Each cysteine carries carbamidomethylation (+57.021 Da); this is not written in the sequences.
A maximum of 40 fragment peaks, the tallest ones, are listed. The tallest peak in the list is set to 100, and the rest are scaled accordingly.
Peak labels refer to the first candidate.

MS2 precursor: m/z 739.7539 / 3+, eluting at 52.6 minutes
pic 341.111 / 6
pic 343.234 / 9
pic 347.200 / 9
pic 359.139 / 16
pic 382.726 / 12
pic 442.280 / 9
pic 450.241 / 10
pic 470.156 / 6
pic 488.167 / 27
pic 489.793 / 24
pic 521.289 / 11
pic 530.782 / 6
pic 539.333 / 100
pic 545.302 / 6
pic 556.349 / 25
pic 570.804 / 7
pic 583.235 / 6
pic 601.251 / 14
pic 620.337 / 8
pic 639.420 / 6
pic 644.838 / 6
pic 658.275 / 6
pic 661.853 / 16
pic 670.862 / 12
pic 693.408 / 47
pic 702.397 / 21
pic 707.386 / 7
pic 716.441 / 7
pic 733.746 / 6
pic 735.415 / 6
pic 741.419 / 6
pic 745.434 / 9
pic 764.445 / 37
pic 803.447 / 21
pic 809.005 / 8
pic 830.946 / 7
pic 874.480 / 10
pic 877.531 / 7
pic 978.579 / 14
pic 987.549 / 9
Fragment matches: 539.33 y11++, 693.41 y7+, 764.45 y8+, 488.17 b4+, 556.35 y6+, 489.79 y10++, 661.85 b13-H2O++, 978.58 y10+, 601.25 b5+, 382.73 y8++, 670.86 b13++, 987.55 b20++, 343.23 y3+, 620.34 b12++, 809.01 y17++, 570.80 b11++, 877.53 y9+, 716.44 y15++, 733.75 prec-H2O+++, 658.28 b6+, 583.24 b5-H2O+, 341.11 b3-H2O+, 470.16 b4-H2O+
Assignment: NDEELGKLLAGVTIAHGGVVPK, 99%
Mods: none
Formula: C98H165N27O31
Monoisotopic mass: 2216.2165 Da
Precursor error: +10.5 ppm
Bonds covered: 12 of 21
Protein: Histone H2A (LOC123411592, F2CVZ1)
Location: 103-124
Species: Hordeum vulgare
Observed mass: 2216.240 Da
Stretches of unproven order: N1-E4, L8-G11, G17-V19, P21-K22

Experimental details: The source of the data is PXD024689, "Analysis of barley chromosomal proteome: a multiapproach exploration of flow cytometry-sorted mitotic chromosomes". The sample material stems from Hordeum vulgare. Recorded for this sample: strain: Morex. Protein cleavage by trypsin. Measured on maXis.